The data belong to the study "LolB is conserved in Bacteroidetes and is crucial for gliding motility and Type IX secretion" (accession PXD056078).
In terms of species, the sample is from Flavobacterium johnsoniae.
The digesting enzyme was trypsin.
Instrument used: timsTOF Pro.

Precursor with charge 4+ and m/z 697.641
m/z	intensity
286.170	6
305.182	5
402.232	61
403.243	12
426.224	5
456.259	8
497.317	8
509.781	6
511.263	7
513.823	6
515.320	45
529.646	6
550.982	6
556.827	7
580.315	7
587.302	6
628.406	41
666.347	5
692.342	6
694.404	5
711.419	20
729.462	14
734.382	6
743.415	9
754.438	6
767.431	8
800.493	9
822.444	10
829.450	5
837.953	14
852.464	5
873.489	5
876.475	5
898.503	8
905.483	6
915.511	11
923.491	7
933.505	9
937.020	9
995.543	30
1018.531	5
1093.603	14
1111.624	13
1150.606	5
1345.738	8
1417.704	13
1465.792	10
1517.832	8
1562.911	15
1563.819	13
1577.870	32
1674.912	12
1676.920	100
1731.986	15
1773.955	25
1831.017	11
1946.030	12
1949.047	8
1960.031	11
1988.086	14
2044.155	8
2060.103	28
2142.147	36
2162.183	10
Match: TILDHELTLNADKIVPVDATLIPTGK
Conf.: confident
Modifications: none
Intensity explained: 53%
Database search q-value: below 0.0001
Residues whose order the peaks leave open: T1-H5, E6-L7, L9-N10, A11-I14, T24-K26
Peak labels: 305.18 y(3), 402.23 y(4), 497.32 y(5)-H2O, 509.78 b(9)-H2O²⁺, 515.32 y(5), 580.32 b(5), 628.41 y(6), 729.46 y(7), 800.49 y(8), 822.44 b(7), 898.50 y(9)-NH3, 905.48 b(8)-H2O, 915.51 y(9), 923.49 b(8), 937.02 b(17)²⁺, 1111.62 y(11), 1150.61 b(10), 1577.87 b(14), 1676.92 b(15), 1773.96 b(16), 1988.09 b(18), 2142.15 b(20)-H2O